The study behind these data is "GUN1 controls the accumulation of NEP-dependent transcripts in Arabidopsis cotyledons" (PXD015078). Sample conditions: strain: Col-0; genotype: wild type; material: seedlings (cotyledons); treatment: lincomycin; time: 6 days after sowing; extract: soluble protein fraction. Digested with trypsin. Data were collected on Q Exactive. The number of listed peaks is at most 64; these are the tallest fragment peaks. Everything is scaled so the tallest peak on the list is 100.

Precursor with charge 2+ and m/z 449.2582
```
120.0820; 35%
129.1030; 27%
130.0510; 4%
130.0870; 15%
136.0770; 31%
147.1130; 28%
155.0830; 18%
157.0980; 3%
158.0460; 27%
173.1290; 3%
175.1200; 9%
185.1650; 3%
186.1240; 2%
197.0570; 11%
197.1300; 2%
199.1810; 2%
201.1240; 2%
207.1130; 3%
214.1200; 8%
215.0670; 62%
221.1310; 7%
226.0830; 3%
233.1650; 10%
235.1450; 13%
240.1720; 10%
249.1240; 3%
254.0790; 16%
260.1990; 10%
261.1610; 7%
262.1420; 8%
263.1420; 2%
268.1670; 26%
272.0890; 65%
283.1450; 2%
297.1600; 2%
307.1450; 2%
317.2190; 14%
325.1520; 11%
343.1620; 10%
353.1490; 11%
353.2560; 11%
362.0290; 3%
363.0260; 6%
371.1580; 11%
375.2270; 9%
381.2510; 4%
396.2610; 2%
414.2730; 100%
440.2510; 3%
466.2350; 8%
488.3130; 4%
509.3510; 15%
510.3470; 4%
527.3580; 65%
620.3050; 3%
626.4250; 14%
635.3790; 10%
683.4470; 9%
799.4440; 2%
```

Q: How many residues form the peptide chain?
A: Residues: 7.

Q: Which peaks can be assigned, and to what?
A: 147.1130 y1; 262.1420 y2; 375.2270 y3; 488.3130 y4; 635.3790 y5; 263.1420 b2; 129.1030 y1-H2O; 130.0870 y1-NH3; 235.1450 a2; 440.2510 precursor-H2O 2+; 120.0820 imm. F; 136.0770 imm. Y

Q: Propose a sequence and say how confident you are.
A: VYFLLDK 98%